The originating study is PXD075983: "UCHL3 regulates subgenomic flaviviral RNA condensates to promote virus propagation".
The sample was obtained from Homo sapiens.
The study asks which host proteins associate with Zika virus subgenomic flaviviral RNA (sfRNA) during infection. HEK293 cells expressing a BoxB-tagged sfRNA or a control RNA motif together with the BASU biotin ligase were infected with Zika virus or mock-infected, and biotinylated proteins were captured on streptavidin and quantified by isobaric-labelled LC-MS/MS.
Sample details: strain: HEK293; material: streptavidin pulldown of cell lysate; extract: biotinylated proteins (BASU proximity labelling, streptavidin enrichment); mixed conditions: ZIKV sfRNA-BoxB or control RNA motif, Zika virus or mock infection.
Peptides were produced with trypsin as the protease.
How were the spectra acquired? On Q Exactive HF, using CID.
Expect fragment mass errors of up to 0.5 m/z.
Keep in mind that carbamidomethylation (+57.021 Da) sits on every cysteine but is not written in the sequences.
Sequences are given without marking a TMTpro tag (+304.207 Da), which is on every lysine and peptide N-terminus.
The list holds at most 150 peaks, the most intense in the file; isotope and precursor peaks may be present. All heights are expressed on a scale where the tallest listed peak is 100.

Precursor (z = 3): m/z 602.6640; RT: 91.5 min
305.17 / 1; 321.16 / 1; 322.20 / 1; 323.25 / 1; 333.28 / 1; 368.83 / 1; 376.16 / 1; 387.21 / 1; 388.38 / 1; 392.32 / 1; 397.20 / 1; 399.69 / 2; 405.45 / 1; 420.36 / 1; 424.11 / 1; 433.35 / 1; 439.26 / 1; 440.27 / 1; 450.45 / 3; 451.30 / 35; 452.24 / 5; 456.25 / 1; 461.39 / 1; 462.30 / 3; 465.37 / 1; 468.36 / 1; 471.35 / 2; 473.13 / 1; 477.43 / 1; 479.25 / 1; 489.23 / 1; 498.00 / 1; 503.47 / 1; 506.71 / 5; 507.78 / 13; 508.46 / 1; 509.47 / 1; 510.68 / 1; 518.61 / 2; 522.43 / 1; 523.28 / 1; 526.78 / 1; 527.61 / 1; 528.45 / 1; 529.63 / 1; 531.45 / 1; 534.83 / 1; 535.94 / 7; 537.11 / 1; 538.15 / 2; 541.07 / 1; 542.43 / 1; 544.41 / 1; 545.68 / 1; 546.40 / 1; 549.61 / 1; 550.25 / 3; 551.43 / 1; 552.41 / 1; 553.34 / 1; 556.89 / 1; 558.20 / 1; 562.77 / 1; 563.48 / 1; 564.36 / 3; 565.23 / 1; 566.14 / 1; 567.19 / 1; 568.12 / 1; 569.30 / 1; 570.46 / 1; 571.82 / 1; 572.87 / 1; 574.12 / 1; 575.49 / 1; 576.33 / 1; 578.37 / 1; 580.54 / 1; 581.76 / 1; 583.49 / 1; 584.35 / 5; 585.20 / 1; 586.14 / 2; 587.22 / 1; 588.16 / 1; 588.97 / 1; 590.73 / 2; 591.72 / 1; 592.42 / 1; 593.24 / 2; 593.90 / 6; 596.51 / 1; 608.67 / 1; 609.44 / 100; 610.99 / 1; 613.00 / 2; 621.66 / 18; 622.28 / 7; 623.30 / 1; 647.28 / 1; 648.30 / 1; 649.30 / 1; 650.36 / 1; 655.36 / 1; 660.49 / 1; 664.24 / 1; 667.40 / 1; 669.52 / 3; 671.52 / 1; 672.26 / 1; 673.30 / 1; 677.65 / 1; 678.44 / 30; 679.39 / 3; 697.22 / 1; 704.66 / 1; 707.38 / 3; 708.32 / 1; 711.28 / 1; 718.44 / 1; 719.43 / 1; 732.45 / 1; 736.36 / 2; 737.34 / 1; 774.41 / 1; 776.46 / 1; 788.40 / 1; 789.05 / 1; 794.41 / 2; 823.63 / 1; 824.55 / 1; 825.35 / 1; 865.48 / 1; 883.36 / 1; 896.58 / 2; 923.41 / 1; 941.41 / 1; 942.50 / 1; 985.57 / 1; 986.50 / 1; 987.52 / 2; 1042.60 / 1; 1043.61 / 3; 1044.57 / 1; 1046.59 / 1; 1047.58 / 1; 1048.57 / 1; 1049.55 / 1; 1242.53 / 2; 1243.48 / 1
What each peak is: 451.30 (y1); 452.24 (y1 13C); 462.30 (b6-H2O++); 506.71 (y6++); 535.94 (b7++); 564.36 (y2); 565.23 (y2 13C); 584.35 (b8-H2O++); 593.24 (b8++); 621.66 (b9++); 669.52 (b10-H2O++); 678.44 (b10++); 707.38 (b4); 708.32 (b4 13C)
Peptide: ATTESFEDGLK
Chance of being right: 99%
Modified residues: only the fixed ones | Calculated monoisotopic mass: 1804.9704 Da | Mass error: -0.1 ppm | Share of listed intensity explained: 33% | Backbone bonds with an ion: 6 of 10 | Protein match: Nuclear receptor corepressor 1 (NCOR1, O75376) | Residues: 1303-1313 | Species: Homo sapiens | Precursor neutral mass: 1804.970 Da | Residues the ladder does not order: A1-E4, F6-E7